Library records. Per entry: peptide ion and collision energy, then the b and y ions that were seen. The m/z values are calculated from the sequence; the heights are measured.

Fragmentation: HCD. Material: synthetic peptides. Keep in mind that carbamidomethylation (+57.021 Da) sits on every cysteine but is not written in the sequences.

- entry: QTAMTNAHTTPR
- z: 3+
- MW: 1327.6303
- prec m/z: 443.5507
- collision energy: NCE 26
#m/z intensidade atribuição
175.119 20 y1
230.114 40 b2
272.172 70 y2
306.167 150 y5²⁺
341.685 90 y6²⁺
373.219 100 y3
398.707 180 y7²⁺
449.230 1000 y8²⁺
474.267 380 y4
514.751 560 y9²⁺
550.269 530 y10²⁺
600.793 100 y11²⁺
611.326 230 y5
682.363 80 y6
796.406 80 y7
897.454 80 y8

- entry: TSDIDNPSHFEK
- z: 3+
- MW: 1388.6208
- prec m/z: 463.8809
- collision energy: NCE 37
#m/z intensidade atribuição
147.113 440 y1
189.087 420 b2
276.155 140 y2
280.645 50 y4²⁺
324.161 30 y5²⁺
372.687 320 y6²⁺
417.198 10 b4
423.224 480 y3
429.709 50 y7²⁺
487.222 40 y8²⁺
532.225 20 b5
560.283 500 y4
647.315 360 y5
744.367 1000 y6
858.410 210 y7
973.437 340 y8
1086.521 20 y9

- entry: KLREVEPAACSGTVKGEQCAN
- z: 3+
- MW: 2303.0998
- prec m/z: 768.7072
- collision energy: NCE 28
#m/z intensidade atribuição
133.061 533 y1
204.098 200 y2
364.129 267 y3
378.224 200 b6²⁺
426.751 233 b7²⁺
462.269 700 b8²⁺
497.788 1000 b9²⁺
577.803 667 b10²⁺
621.319 333 b11²⁺
649.830 200 b12²⁺
700.354 433 b13²⁺
749.888 367 b14²⁺
755.441 700 b6
775.340 133 y15²⁺
806.346 333 y7
906.967 367 b17²⁺
923.531 367 b8
970.997 800 b18²⁺
994.568 667 b9
1006.462 200 y9
1051.012 333 b19²⁺
1063.484 267 y10
1086.530 300 b20²⁺
1150.516 300 y11

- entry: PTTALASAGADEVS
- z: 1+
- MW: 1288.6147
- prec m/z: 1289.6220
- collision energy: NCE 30
#m/z intensidade atribuição
199.108 140 b2
300.155 270 b3
371.193 1000 b4
484.277 810 b5
555.314 740 b6
642.346 360 b7
713.383 210 b8
735.316 130 y8
770.404 80 b9
806.353 130 y9
919.437 70 y10

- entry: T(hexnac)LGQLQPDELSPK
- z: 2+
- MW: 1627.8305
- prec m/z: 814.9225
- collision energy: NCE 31
#m/z intensidade atribuição
244.166 120 y2
331.198 100 y3
444.282 30 y4
573.324 90 y5
606.317 50 y11²⁺
688.351 20 y6
785.404 1000 y7
913.463 260 y8
1026.547 330 y9
1154.605 40 y10
1211.627 340 y11

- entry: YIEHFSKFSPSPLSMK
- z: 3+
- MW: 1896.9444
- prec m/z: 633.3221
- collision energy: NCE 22
#m/z intensidade atribuição
147.113 65 y1
277.155 250 b2
380.207 391 y7²⁺
406.197 130 b3
423.723 185 y8²⁺
453.229 120 b7²⁺
497.257 65 y9²⁺
526.764 348 b8²⁺
543.256 43 b4
561.305 54 y10²⁺
570.280 1000 b9²⁺
575.322 141 y5
662.354 120 y6
678.355 196 y12²⁺
746.884 402 y13²⁺
759.407 804 y7
810.906 43 b14²⁺
811.406 935 y14²⁺
846.439 272 y8
867.948 109 y15²⁺
876.427 196 b15²⁺
905.452 141 b7
1052.520 43 b8
1139.552 109 b9

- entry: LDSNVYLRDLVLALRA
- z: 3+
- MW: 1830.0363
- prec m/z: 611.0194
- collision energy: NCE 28
#m/z intensidade atribuição
229.118 550 b2
246.156 10 y2
272.184 70 y5²⁺
316.150 70 b3
321.719 30 y6²⁺
359.240 100 y3
430.193 50 b4
430.277 300 y4
481.259 10 b8²⁺
513.825 140 y9²⁺
529.262 80 b5
538.772 120 b9²⁺
543.361 580 y5
570.367 180 y10²⁺
595.314 80 b10²⁺
642.430 220 y6
644.848 40 b11²⁺
651.898 820 y11²⁺
701.432 240 y12²⁺
755.514 20 y7
758.454 190 y13²⁺
793.451 40 b14²⁺
801.970 1000 y14²⁺
859.483 600 y15²⁺
870.541 20 y8
961.510 10 b8
1076.537 40 b9
1189.621 40 b10
1288.690 30 b11

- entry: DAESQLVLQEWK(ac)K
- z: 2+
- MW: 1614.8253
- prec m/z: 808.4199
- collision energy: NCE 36
#m/z intensidade atribuição
147.113 310 y1
187.071 920 b2
316.114 580 b3
317.218 1000 y2
403.146 160 b4
503.298 690 y3
531.205 170 b5
632.340 470 y4
644.289 230 b6
743.357 350 b7
760.399 290 y5
873.483 840 y6
972.551 580 y7
1085.635 310 y8
1213.694 30 y9
1300.726 90 y10

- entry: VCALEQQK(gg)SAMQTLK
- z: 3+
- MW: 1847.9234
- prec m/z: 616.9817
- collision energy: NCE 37
#m/z intensidade atribuição
147.113 610 y1
260.106 690 b2
260.197 310 y2
331.143 450 b3
361.245 390 y3
489.303 210 y4
620.344 430 y5
691.381 390 y6
778.413 1000 y7
875.435 70 y14²⁺
1020.551 270 y8
1148.609 100 y9

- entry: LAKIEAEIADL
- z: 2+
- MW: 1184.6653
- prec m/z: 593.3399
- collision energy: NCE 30
#m/z intensidade atribuição
132.102 490 y1
185.128 140 b2
247.129 920 y2
313.223 60 b3
318.166 110 y3
378.219 80 b7²⁺
426.307 150 b4
431.250 40 y4
434.761 120 b8²⁺
470.279 30 b9²⁺
527.793 50 b10²⁺
536.798 30 y10²⁺
555.350 190 b5
626.387 170 b6
755.430 1000 b7
868.514 420 b8
939.551 240 b9
1001.551 50 y9
1054.578 270 b10
1072.589 40 y10